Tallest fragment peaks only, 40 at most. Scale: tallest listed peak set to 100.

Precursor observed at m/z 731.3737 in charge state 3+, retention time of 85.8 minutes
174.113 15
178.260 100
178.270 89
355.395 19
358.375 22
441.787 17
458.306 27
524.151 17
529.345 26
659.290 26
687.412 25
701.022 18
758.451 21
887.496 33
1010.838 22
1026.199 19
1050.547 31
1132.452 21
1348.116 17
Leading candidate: LEDSDVQLLEYEASAAGLIR
Match probability: 90%
PTMs: none; Elemental formula: C95H154N24O35; Intensity explained: 33%; Observed mass: 2191.099 Da
Identified fragments:
174.113 15 ?
178.260 100 ?
178.270 89 ?
355.395 19 ?
358.375 22 ?
441.787 17 ?
458.306 27 y4+
524.151 17 ?
529.345 26 y5+
659.290 26 b6+
687.412 25 y7+
701.022 18 ?
758.451 21 y8+
887.496 33 y9+
1010.838 22 ?
1026.199 19 ?
1050.547 31 y10+
1132.452 21 ?
1348.116 17 ?

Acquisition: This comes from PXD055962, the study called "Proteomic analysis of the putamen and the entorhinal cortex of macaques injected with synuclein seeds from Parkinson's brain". Putamen and entorhinal cortex patches lysed in RIPA; 5 µg protein short SDS-PAGE, in-gel trypsin digestion, peptide extraction; label-free LC-MS/MS on Orbitrap Fusion Lumos. Sample conditions: organism: Papio (baboon). For digestion, trypsin was used. Tandem mass spectra were obtained on Orbitrap Fusion Lumos by means of HCD fragmentation.